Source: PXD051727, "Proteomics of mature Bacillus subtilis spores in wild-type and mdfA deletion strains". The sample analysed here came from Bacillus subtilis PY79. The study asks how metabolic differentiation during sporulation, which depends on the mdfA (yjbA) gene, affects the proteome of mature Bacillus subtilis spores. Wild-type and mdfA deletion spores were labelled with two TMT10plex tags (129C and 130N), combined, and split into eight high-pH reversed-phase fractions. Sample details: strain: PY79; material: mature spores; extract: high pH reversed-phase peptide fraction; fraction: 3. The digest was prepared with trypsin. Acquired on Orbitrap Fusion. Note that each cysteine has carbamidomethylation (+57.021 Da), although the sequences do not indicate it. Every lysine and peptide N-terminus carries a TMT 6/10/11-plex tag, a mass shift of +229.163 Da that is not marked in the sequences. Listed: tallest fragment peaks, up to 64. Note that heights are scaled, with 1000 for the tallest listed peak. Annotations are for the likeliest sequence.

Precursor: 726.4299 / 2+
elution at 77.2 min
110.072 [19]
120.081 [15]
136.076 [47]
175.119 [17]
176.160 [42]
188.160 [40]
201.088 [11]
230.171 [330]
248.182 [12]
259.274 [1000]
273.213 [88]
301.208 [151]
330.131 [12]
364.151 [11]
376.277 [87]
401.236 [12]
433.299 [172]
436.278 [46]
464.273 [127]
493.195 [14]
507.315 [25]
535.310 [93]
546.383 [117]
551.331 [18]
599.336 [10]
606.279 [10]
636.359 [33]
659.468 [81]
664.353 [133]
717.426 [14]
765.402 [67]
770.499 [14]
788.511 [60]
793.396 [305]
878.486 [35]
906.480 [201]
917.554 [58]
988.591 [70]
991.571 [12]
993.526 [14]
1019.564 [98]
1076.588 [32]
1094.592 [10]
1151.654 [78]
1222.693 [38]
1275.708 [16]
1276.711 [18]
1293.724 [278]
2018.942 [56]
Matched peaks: 376.277 (y1) | 433.299 (y2) | 546.383 (y3) | 659.468 (y4) | 788.511 (y5) | 917.554 (y6) | 988.591 (y7) | 1151.654 (y8) | 301.208 (b1) | 464.273 (b2) | 535.310 (b3) | 664.353 (b4) | 793.396 (b5) | 906.480 (b6) | 1019.564 (b7) | 1076.588 (b8) | 770.499 (y5-H2O) | 273.213 (a1) | 436.278 (a2) | 507.315 (a3) | 636.359 (a4) | 765.402 (a5) | 878.486 (a6) | 991.571 (a7) | 717.426 (precursor-H2O(2+)) | 201.088 (AE internal) | 330.131 (AEE internal) | 364.151 (YAE internal) | 493.195 (YAEE internal) | 136.076 (imm Y) | 230.171 (cleaved tag)
First choice: AYAEELLGK [99%]
PTMs: only the fixed ones
Molecular formula: C61[13C]8H112N12[15N]2O19
Intensity explained: 62%
Bonds covered: 8 of 8
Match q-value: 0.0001
Taxon: Bacillus subtilis
Order taken from the database: none